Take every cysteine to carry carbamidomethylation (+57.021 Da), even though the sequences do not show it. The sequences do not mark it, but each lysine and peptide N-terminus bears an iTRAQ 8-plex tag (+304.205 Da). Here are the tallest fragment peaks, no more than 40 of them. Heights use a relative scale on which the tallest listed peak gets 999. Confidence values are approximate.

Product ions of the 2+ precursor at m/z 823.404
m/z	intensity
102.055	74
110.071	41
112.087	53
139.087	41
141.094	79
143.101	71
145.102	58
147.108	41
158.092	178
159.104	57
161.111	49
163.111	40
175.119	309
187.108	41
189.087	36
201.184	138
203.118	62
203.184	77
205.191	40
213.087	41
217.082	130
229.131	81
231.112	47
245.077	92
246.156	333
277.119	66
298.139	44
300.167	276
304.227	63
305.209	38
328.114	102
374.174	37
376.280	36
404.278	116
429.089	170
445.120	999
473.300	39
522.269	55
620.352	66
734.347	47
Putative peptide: VSEIDEM[+15.9949]FEAR
Conf.: 0.99
PTMs: oxidation on M7
Intensity explained: 33%
Cleavages seen: 5 of 10
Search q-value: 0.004
Source protein: Cholesterol transporter ABCA5 (Abca5, Q8CF82)
Order taken from the database: S2-E3, I4-M7, F8-E9
Ions assigned: imm. E at 102.055, imm. R-NH3 at 112.087, y1-NH3 at 158.092, y1 at 175.119, y2-NH3 at 229.131, y2 at 246.156, tag ion at 305.209, a1 at 376.280, b1 at 404.278, b2-H2O at 473.300, y4 at 522.269, b3 at 620.352, y6-CH4SO at 734.347

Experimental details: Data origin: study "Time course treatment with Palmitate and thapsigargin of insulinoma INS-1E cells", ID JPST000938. Derived from Rattus rattus. The enzyme used for digestion was trypsin. The instrument was LTQ Orbitrap Velos, and the fragmentation method was HCD.